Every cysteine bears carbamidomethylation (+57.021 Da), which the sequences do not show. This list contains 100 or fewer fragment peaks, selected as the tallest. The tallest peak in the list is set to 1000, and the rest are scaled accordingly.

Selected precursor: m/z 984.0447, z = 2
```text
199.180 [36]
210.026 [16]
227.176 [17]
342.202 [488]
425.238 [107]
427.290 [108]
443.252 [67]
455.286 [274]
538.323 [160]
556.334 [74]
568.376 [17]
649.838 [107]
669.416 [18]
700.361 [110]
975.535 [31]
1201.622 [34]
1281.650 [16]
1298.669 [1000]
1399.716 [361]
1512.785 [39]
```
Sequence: LIDLLTPGNANAEEQLKK
Chance of being right: 90%
PTMs: none | Theoretical neutral mass: 1966.0735 Da | Share of listed intensity explained: 87% | Bonds covered: 6 of 17 | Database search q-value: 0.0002 | Protein match: Potassium binding protein Kbp (ygaU, Q88R76) | Residues: 14-31 | Order not shown by the fragments: G8-K18
Explained peaks:
a2	199.180
b2	227.176
b3	342.202
a4	427.290
internal DLLT	443.252
b4	455.286
y12(2+)	649.838
b6	669.416
y13(2+)	700.361
p-NH3(2+)	975.535
y11	1201.622
y12-NH3	1281.650
y12	1298.669
y13	1399.716

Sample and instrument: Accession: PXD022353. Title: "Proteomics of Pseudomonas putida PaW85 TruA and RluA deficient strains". Species: Pseudomonas putida KT2440. Digestion was done with trypsin. The measurements were made on LTQ Orbitrap XL.